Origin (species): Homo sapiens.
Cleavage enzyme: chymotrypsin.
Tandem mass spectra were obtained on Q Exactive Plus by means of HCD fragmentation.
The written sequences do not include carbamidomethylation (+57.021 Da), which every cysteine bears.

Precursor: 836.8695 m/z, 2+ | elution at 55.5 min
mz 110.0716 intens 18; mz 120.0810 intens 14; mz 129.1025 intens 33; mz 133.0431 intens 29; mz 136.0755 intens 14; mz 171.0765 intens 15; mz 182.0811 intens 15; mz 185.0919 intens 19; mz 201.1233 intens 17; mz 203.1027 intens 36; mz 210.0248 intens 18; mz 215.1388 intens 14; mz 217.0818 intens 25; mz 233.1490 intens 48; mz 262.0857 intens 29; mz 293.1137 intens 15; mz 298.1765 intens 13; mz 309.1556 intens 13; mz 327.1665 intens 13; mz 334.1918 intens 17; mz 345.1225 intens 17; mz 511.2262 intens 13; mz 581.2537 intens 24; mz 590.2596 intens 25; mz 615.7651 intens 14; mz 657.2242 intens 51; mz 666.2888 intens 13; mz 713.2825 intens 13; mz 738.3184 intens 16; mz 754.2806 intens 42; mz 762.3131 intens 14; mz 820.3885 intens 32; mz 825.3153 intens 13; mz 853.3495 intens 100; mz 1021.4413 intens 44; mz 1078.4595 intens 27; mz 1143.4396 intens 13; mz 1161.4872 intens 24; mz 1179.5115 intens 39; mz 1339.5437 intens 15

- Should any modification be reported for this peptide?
  No reportable modification.

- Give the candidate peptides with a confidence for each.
  VPHDGTMDPAGTCTTL (99%)

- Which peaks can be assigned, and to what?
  [(110.0716, "imm. H"), (133.0431, "imm. C(cam)"), (185.0919, "TT-H2O internal"), (203.1027, "TT internal"), (215.1388, "y2-H2O+"), (233.1490, "y2+"), (262.0857, "TC internal"), (327.1665, "PAGT internal"), (334.1918, "b3+"), (511.2262, "b10++"), (581.2537, "b12-H2O++"), (590.2596, "b12++"), (738.3184, "b7+"), (762.3131, "b15-H2O++"), (820.3885, "y8+"), (853.3495, "b8+"), (1021.4413, "b10+"), (1078.4595, "b11+"), (1161.4872, "b12-H2O+"), (1179.5115, "b12+"), (1339.5437, "b13+")]

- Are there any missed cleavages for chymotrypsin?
  It has none.

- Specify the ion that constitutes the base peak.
  It is b8+ at m/z 853.3495: the first 8 residues (VPHDGTMD), charge 1+.

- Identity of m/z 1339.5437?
  m/z 1339.5437 is b13+: the first 13 residues (VPHDGTMDPAGTC), charge 1+.